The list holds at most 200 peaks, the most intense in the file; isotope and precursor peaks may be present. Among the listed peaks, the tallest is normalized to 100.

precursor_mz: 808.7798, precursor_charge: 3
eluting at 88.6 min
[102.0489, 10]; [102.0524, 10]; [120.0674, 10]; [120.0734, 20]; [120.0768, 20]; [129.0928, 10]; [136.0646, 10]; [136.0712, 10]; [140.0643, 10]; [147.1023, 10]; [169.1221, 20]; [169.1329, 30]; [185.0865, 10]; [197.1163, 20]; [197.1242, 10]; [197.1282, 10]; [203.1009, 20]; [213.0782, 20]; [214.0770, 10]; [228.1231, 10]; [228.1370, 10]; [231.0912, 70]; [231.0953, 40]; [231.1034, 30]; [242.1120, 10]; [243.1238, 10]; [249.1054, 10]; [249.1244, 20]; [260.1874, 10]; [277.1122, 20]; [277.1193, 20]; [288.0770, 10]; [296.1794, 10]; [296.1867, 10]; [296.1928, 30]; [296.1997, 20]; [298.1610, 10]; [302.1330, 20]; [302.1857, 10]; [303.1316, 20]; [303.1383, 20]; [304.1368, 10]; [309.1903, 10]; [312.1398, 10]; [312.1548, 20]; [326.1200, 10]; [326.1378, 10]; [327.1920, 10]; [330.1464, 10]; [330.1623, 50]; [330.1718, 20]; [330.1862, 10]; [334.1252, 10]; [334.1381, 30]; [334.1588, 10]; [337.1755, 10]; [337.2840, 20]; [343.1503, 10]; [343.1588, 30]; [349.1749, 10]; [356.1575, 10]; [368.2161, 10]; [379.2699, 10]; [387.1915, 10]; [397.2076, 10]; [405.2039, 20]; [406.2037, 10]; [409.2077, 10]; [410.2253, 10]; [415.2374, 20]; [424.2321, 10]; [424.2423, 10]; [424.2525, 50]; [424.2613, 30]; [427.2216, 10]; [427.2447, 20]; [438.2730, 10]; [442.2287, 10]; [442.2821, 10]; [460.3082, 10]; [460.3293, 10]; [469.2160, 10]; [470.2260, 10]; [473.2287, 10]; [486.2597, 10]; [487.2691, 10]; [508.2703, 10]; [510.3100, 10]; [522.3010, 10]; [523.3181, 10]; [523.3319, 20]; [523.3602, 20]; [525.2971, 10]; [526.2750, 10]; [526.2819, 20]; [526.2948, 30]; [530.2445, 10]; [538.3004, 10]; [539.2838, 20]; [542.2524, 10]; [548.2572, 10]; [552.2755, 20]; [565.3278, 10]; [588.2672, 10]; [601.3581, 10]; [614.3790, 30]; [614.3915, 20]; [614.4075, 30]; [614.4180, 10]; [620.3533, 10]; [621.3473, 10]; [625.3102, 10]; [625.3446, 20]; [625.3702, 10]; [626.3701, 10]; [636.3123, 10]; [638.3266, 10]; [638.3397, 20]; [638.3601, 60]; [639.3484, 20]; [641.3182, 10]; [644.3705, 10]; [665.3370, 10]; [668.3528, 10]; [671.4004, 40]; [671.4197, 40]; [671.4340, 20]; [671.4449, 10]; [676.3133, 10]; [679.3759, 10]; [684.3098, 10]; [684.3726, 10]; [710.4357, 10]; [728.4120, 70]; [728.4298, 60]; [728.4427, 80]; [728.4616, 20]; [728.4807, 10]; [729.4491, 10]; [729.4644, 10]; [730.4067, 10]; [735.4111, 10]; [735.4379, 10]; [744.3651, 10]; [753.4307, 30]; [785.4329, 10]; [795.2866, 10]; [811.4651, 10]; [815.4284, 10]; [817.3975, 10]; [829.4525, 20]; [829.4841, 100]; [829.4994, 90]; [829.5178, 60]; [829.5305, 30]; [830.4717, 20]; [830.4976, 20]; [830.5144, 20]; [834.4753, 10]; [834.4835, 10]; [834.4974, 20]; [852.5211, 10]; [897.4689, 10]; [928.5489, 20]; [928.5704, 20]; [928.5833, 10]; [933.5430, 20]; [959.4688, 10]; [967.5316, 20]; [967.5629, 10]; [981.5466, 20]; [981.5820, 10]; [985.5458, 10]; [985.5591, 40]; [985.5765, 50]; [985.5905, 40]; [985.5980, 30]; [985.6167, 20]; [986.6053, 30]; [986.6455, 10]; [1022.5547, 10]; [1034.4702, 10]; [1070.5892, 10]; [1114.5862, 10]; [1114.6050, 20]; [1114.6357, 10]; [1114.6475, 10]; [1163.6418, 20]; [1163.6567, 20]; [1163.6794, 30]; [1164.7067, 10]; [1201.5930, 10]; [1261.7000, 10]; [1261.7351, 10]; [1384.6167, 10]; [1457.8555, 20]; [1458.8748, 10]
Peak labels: [(120.0768, "imm(F)"), (203.1009, "a2"), (231.0953, "b2"), (242.1120, "int PGS"), (296.1928, "int VPV"), (312.1548, "b3-18"), (330.1623, "b3"), (334.1381, "int FEG"), (343.1588, "int QVD"), (409.2077, "b4-18"), (415.2374, "y9^2+"), (424.2525, "int PVVQ"), (427.2216, "b4"), (442.2287, "int VQVD"), (460.3082, "y4"), (508.2703, "b5-18"), (523.3181, "int PVVQV"), (526.2819, "b5"), (614.3915, "y6"), (625.3446, "b6"), (671.4004, "y7"), (728.4298, "y8"), (735.4111, "b7-18"), (811.4651, "y9-18"), (829.4841, "y9"), (834.4753, "b8-18"), (928.5489, "y10"), (967.5629, "y11-18"), (985.5591, "y11"), (1114.6050, "y12"), (1163.6418, "b11")]
Proposed peptides:
1. TEVPVVQVDPVFEGVTGGPGSLIK	high, 99%
PTMs: none | Monoisotopic mass: 2423.2948 Da | Mass error: +9.4 ppm | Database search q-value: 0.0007 | Residues whose order the peaks leave open: T1-E2, Q7-V11, P19-G20, S21-K24

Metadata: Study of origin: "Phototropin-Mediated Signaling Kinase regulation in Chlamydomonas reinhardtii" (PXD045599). This one is from Chlamydomonas reinhardtii. The peptides result from digestion with trypsin. The spectra were recorded on TripleTOF 5600.